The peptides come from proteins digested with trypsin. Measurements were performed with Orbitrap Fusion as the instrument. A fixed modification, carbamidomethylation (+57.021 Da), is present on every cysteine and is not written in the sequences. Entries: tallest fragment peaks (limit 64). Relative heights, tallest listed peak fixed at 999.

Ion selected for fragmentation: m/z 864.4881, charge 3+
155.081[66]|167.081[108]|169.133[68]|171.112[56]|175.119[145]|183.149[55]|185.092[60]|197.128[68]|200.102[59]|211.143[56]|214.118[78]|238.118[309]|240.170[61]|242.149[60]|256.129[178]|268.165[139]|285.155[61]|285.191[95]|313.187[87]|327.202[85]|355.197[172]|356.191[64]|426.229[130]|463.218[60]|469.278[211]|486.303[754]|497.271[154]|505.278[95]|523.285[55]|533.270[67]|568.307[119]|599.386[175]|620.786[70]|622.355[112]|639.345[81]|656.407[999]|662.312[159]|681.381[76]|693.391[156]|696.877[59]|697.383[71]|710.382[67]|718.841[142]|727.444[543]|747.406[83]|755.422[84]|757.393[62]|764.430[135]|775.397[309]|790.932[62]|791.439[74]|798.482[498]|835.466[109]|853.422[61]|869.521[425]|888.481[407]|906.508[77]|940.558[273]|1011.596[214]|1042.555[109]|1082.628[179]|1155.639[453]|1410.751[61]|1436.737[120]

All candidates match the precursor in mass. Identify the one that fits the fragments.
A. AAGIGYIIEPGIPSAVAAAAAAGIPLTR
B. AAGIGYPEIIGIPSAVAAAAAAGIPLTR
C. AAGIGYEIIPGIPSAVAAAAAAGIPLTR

Answer: C

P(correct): 99%
Fragment matches:
- 656.407: y6
- 486.303: y4
- 727.444: y7
- 798.482: y8
- 1155.639: b12
- 869.521: y9
- 888.481: b9
- 238.118: int PSA-18
- 775.397: b8
- 940.558: y10
- 1011.596: y11
- 469.278: y4-17
- 1082.628: y12
- 256.129: int PSA
- 599.386: y5
- 355.197: int GIPS
- 662.312: b7
- 497.271: int PSAVAA
- 175.119: y1
- 268.165: int IPG
- 1042.555: b11
- 167.081: int PS-18
- 285.191: a4
- 505.278: a6
- 313.187: b4
- 747.406: a8
- 214.118: int AAA
- 533.270: b6
- 155.081: int PG
- 757.393: b8-18
- 1410.751: b15
- 285.155: int AAAA
- 242.149: int AGI
- 463.218: int IGYE
- 185.092: int PS
- 200.102: b3
- 211.143: int IP
- 171.112: int GI
- 183.149: int IP-28
- 523.285: int PGIPSA